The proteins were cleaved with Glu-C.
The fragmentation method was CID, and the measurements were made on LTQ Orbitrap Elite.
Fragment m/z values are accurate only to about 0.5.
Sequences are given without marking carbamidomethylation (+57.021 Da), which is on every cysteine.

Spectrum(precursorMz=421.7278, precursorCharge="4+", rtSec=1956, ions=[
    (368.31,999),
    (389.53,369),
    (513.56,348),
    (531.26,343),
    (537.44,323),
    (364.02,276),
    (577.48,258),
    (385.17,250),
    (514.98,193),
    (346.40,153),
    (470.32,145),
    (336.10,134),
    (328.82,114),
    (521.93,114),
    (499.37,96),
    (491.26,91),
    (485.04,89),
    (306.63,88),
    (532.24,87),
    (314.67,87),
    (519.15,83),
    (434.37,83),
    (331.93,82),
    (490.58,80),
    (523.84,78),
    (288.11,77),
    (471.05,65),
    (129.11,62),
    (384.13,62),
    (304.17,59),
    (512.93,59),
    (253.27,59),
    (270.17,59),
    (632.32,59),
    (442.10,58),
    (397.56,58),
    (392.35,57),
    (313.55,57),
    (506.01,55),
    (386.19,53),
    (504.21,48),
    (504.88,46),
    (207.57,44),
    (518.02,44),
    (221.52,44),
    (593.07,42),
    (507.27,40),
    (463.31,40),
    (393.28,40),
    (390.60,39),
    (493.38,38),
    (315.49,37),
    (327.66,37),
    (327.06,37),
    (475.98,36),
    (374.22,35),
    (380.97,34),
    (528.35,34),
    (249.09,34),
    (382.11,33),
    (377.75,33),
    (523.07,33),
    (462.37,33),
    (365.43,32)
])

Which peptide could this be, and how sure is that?
VDRREPNTGKNLRE (confident)

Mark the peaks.
ion	m/z
y2	304.17
b5++	328.82
b7++	434.37
b8++	485.04
a4	499.37
b9++	513.56
y9++	514.98
y4	531.26
y4 13C	532.24
b10++	577.48

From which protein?
Heat shock protein sti1 homolog (sti1, Q9USI5), residues 496 to 509.

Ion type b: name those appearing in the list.
b5, b7, b8, b9 and b10.

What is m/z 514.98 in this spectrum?
What appears at m/z 514.98 is y9++, namely the last 9 residues (PNTGKNLRE), charge 2+.

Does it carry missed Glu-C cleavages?
No.